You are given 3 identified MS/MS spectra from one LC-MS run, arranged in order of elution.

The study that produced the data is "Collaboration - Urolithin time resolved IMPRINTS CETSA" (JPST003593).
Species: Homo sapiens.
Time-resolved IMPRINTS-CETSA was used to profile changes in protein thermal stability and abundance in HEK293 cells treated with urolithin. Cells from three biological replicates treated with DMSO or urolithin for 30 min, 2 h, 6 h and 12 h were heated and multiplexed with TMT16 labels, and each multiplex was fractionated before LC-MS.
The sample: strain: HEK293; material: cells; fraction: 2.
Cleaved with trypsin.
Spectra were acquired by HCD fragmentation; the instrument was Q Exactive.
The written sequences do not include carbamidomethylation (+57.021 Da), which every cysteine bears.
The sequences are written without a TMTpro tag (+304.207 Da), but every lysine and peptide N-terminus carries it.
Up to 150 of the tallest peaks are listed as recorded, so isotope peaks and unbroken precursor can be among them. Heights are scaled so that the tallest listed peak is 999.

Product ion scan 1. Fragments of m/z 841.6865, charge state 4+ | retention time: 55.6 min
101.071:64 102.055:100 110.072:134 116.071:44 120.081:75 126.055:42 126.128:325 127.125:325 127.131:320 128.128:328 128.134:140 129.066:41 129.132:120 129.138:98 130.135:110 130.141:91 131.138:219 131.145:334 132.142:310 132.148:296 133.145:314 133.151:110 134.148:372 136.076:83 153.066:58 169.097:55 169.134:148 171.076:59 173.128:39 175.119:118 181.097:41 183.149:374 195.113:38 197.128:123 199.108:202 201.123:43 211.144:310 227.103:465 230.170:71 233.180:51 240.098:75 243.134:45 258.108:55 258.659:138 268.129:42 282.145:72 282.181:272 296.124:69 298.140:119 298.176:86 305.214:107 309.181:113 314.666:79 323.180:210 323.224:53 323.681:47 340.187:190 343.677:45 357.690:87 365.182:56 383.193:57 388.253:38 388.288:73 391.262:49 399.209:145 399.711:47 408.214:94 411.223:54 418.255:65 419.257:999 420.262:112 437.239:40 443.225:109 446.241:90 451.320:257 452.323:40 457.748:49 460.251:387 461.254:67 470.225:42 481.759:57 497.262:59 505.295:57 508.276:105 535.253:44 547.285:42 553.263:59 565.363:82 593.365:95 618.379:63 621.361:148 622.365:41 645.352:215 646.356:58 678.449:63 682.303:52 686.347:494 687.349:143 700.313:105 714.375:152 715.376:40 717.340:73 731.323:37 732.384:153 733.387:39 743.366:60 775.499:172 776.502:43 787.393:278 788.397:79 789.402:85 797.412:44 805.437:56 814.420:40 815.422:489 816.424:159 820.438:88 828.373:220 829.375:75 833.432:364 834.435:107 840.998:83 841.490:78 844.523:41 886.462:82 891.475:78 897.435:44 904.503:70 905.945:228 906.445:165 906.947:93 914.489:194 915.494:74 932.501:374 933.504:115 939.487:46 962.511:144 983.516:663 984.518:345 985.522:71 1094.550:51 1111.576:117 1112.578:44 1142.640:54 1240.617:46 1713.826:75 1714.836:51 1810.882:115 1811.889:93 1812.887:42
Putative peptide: NPESTVPIAPELPPSTSTEQPVTPEPTSR selected as M+1
Assignment confidence: secure
Protein: Mediator of DNA damage checkpoint protein 1 (MDC1, Q14676) | Position in protein: 1362-1390 | Organism: Homo sapiens | Precursor neutral mass: 3362.717 Da (M+1 peak) | Residues whose order the peaks leave open: P2-E3, P7-I8, A9-L12, P14-T18, P24-E25, P26-S28
Annotated peaks: b1 at 419.257 | y9 at 983.516 | y6 at 686.347 | b5-H2O at 815.422 | int PE at 227.103 | y4 at 460.251 | int PI-CO at 183.149 | b6 at 932.501 | reporter at 134.148 | b5 at 833.432 | y9+i at 984.518 | reporter at 131.145 | reporter at 128.128 | reporter at 126.128 | reporter at 127.125 | reporter at 127.131 | reporter at 133.145 | int PI at 211.144 | reporter at 132.142 | reporter at 132.148 | y7 at 787.393 | int PIA at 282.181 | y17(2+) at 905.945 | reporter at 131.138 | b3 at 645.352 | int TP at 199.108 | b6-H2O at 914.489 | int PEL at 340.187 | y17(2+)+i at 906.445 | b5-H2O+i at 816.424 | b4 at 732.384 | b4-H2O at 714.375 | int VP-CO at 169.134 | int PIAPEL at 621.361 | y6+i at 687.349 | reporter at 128.134 | int VP at 197.128 | reporter at 129.132 | int APE at 298.140 | y1 at 175.119 | y10 at 1111.576 | y17 at 1810.882 | b6+i at 933.504 | b1+i at 420.262 | reporter at 130.135 | reporter at 133.151 | y4-NH3 at 443.225 | whole tag at 305.214 | b5+i at 834.435 | int PIAPE at 508.276 | imm(E) at 102.055 | reporter at 129.138 | y17+i at 1811.889 | y17(2+)+2i at 906.947 | reporter at 130.141 | int TVP at 298.176 | y8 at 886.462 | y7+i at 788.397 | int EQ-H2O at 240.098 | y16 at 1713.826 | b6-H2O+i at 915.494 | int PPS at 282.145 | y9+2i at 985.522 | a6 at 904.503 | y4+i at 461.254 | imm(Q) at 101.071 | b3+i at 646.356 | int PPST at 383.193 | a5 at 805.437 | int EQ at 258.108 | int AP at 169.097 | int IAPE at 411.223 | b8 at 1142.640 | y16+i at 1714.836 | y10-NH3 at 1094.550 | a1 at 391.262 | y11 at 1240.617 | int EL at 243.134 | y6(2+) at 343.677 | y10+i at 1112.578 | y17-NH3(2+) at 897.435 | int TV at 201.123 | y10-H2O(2+) at 547.285 | int PPSTS at 470.225 | y17+2i at 1812.887 | int TP-H2O at 181.097 | int PIAPEL+i at 622.365 | int PELP at 437.239 | b4-H2O+i at 715.376 | b4+i at 733.387 | int TV-CO at 173.128 | int PP at 195.113

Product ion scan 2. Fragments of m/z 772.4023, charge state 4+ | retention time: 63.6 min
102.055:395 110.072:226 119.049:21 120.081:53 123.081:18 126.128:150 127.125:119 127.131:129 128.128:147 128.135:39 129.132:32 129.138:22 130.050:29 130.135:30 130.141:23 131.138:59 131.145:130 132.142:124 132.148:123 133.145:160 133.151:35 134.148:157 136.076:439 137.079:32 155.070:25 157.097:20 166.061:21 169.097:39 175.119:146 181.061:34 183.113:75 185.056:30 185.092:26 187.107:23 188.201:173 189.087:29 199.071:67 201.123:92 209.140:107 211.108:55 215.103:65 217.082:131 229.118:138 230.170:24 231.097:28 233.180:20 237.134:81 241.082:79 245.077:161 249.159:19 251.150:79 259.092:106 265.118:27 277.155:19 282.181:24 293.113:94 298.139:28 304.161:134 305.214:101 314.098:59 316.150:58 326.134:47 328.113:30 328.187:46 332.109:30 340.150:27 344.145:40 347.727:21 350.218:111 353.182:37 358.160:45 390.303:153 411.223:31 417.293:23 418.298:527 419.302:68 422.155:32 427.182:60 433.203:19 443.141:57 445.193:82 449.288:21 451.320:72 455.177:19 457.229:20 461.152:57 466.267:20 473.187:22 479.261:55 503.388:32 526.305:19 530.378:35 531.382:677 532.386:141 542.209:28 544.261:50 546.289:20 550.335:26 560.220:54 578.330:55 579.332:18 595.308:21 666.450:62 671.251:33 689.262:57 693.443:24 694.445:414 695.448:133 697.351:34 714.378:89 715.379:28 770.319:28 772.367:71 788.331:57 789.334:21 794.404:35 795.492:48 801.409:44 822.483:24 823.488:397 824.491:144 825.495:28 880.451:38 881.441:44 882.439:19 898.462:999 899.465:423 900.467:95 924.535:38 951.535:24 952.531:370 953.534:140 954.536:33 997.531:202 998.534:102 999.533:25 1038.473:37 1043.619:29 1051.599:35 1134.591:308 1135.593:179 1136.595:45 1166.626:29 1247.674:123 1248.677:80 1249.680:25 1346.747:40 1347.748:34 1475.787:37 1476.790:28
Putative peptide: ILYEEVDESEVEVIHVPSPALEER selected as M+1
Assignment confidence: secure
Protein: Dipeptidyl peptidase 9 (DPP9, Q86TI2) | Position in protein: 275-298 | Organism: Homo sapiens | Precursor neutral mass: 3085.580 Da (M+1 peak) | Residues whose order the peaks leave open: E8-V11, P19-A20
Annotated peaks: y8 at 898.462 | b2 at 531.382 | b1 at 418.298 | imm(Y) at 136.076 | y8+i at 899.465 | b3 at 694.445 | b4 at 823.488 | imm(E) at 102.055 | b5 at 952.531 | y10 at 1134.591 | imm(H) at 110.072 | y9 at 997.531 | y10+i at 1135.593 | int DE at 245.077 | reporter at 133.145 | reporter at 134.148 | a1 at 390.303 | reporter at 126.128 | reporter at 128.128 | y1 at 175.119 | b4+i at 824.491 | b2+i at 532.386 | b5+i at 953.534 | int EV at 229.118 | y2 at 304.161 | b3+i at 695.448 | int ES at 217.082 | reporter at 131.145 | reporter at 127.131 | reporter at 132.142 | y11 at 1247.674 | reporter at 132.148 | reporter at 127.125 | int VIH at 350.218 | int HV-CO at 209.140 | int EE at 259.092 | y9+i at 998.534 | whole tag at 305.214 | y8+2i at 900.467 | int YE at 293.113 | int EV-CO at 201.123 | y6 at 714.378 | int ESEV at 445.193 | int HV at 237.134 | y11+i at 1248.677 | int EE-H2O at 241.082 | int IH at 251.150 | b1+i at 419.302 | int ES-H2O at 199.071 | int VD at 215.103 | a3 at 666.450 | reporter at 131.138 | int DES-H2O at 314.098 | int SEV at 316.150 | int DESE at 461.152 | int EV-H2O at 211.108 | int EVIH at 479.261 | a4 at 795.492 | int EVD-H2O at 326.134 | int VEV at 328.187 | y10+2i at 1136.595 | int EEV at 358.160 | y7 at 801.409 | y8-NH3 at 881.441 | y12 at 1346.747 | int EVD at 344.145 | int PA at 169.097 | reporter at 128.135 | y8-H2O at 880.451 | a5 at 924.535 | y13 at 1475.787 | int PSPA at 353.182 | reporter at 133.151 | b6 at 1051.599 | y12+i at 1347.748 | y6-NH3 at 697.351 | b5+2i at 954.536 | reporter at 129.132 | a2 at 503.388 | imm(Y)+i at 137.079 | int YEE at 422.155 | int PALE at 411.223 | reporter at 130.135 | int DES at 332.109 | b7 at 1166.626 | int ES-CO at 189.087 | y13+i at 1476.790 | b4+2i at 825.495 | int SEV-H2O at 298.139 | int EE-CO at 231.097 | y6+i at 715.379 | int EEV-H2O at 340.150 | int YE-CO at 265.118 | int PS at 185.092 | y9+2i at 999.533 | y11+2i at 1249.680 | int PAL at 282.181 | int VD-CO at 187.107 | reporter at 130.141 | int EEVD at 473.187 | reporter at 129.138 | int PSPALE at 595.308 | int VIHV at 449.288 | y4 at 546.289 | int EVEV at 457.229 | int PSPAL at 466.267 | int PS-CO at 157.097 | int LY at 277.155 | int LY-CO at 249.159 | y3 at 433.203 | y8-NH3+i at 882.439

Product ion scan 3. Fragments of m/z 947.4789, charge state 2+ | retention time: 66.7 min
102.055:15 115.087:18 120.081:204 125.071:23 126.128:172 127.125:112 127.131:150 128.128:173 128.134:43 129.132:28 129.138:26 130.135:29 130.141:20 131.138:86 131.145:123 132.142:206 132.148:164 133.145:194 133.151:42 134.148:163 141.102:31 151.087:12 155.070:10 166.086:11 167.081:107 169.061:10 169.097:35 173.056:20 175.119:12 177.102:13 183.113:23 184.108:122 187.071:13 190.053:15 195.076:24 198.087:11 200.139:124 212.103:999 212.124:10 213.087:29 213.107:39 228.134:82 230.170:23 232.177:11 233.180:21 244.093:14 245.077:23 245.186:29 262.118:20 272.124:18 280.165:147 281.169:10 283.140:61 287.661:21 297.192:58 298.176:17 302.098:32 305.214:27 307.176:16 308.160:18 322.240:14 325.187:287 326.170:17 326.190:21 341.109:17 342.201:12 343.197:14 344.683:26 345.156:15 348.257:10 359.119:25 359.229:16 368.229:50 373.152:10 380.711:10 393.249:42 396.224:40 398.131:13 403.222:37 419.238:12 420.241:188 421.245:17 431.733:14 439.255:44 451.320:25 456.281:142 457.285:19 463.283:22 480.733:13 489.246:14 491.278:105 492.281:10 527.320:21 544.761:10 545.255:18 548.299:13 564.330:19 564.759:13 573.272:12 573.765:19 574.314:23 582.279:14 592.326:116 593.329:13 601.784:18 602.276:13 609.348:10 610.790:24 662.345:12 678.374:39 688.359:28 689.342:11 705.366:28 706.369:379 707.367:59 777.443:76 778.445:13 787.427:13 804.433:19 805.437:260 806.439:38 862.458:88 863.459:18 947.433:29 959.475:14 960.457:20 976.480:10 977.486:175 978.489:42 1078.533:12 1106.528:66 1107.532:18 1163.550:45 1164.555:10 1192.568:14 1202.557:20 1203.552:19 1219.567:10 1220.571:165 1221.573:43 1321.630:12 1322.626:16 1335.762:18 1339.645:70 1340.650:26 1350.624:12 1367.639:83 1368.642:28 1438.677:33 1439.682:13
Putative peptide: DATNVGDEGGFAPNIL
Assignment confidence: secure
Precursor neutral mass: 1892.943 Da | Residues whose order the peaks leave open: none
Annotated peaks: int PN at 212.103 | b4 at 706.369 | int PNI at 325.187 | b5 at 805.437 | reporter at 132.142 | imm(F) at 120.081 | reporter at 133.145 | b1 at 420.241 | b7 at 977.486 | reporter at 128.128 | reporter at 126.128 | b10 at 1220.571 | reporter at 132.148 | reporter at 134.148 | reporter at 127.131 | y4 at 456.281 | int NI-CO at 200.139 | reporter at 131.145 | int PN-CO at 184.108 | b3 at 592.326 | reporter at 127.125 | b2 at 491.278 | b6 at 862.458 | reporter at 131.138 | b11 at 1367.639 | int NI at 228.134 | a5 at 777.443 | a11 at 1339.645 | b8 at 1106.528 | int APN at 283.140 | b4+i at 707.367 | b9 at 1163.550 | y4-NH3 at 439.255 | reporter at 128.134 | b10+i at 1221.573 | b7+i at 978.489 | reporter at 133.151 | int APNI at 396.224 | a4 at 678.374 | int PN+i at 213.107 | b5+i at 806.439 | int AP at 169.097 | b12 at 1438.677 | int GDE at 302.098 | int AP-CO at 141.102 | reporter at 130.135 | y2 at 245.186 | b11+i at 1368.642 | b4-H2O at 688.359 | reporter at 129.132 | whole tag at 305.214 | a11+i at 1340.650 | reporter at 129.138 | int GDEG at 359.119 | b3-H2O at 574.314 | int DE at 245.077 | a2 at 463.283 | int PNI+i at 326.190 | y5 at 527.320 | b10-H2O at 1202.557 | b7-NH3 at 960.457 | int GGF at 262.118 | reporter at 130.141 | int GD at 173.056 | y4+i at 457.285 | b10-H2O+i at 1203.552 | a3 at 564.330 | b8+i at 1107.532 | b6+i at 863.459 | int VGD at 272.124 | b1+i at 421.245 | y3 at 359.229 | imm(E) at 102.055 | a10 at 1192.568 | int EGG at 244.093 | b7-H2O at 959.475 | b5-H2O at 787.427 | b12+i at 1439.682 | a5+i at 778.445 | int EG at 187.071 | b3+i at 593.329 | a8 at 1078.533 | y3-NH3 at 342.201 | b11-NH3 at 1350.624 | b4-NH3 at 689.342 | b2+i at 492.281 | b9+i at 1164.555 | int EG-H2O at 169.061